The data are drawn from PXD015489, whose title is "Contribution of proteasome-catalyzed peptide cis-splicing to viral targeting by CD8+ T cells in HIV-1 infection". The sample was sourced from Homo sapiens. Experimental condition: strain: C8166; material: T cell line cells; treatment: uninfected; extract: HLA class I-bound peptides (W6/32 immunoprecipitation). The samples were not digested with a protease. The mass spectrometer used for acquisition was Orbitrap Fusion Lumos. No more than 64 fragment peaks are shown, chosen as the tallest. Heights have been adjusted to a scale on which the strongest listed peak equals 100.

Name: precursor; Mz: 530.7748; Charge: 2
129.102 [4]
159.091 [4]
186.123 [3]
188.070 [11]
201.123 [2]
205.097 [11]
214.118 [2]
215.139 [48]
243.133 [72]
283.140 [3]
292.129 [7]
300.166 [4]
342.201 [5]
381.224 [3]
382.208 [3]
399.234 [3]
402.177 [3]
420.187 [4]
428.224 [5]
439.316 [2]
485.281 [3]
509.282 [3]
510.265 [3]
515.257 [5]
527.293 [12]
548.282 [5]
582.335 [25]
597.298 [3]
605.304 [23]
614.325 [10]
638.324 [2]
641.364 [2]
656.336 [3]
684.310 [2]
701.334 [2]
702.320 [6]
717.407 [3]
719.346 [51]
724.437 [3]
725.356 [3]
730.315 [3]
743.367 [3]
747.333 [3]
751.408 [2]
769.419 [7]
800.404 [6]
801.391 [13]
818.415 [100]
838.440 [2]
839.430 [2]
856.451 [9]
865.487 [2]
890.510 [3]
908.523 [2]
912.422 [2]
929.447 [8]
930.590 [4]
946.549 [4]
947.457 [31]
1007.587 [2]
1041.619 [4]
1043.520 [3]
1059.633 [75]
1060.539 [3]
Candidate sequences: {"IEVNGKQSW": "99%"}
Calculated monoisotopic mass: 1059.5349 Da | Error: +0.1 ppm | Bonds covered: 8 of 8 | Observed mass: 1059.535 Da
Peak assignments:
159.091	immonium W
186.123	int(GK)
205.097	y1
214.118	int(VN)
215.139	a2
243.133	b2
292.129	y2
300.166	int(NGK)
342.201	b3
399.234	int(VNGK)
402.177	y3-H2O
420.187	y3
428.224	int(NGKQ)
548.282	y4
605.304	y5
641.364	b6
701.334	y6-H2O
702.320	y6-NH3
719.346	y6
751.408	b7-H2O
769.419	b7
800.404	y7-H2O
801.391	y7-NH3
818.415	y7
838.440	b8-H2O
839.430	b8-NH3
856.451	b8
929.447	y8-H2O
947.457	y8
1060.539	parent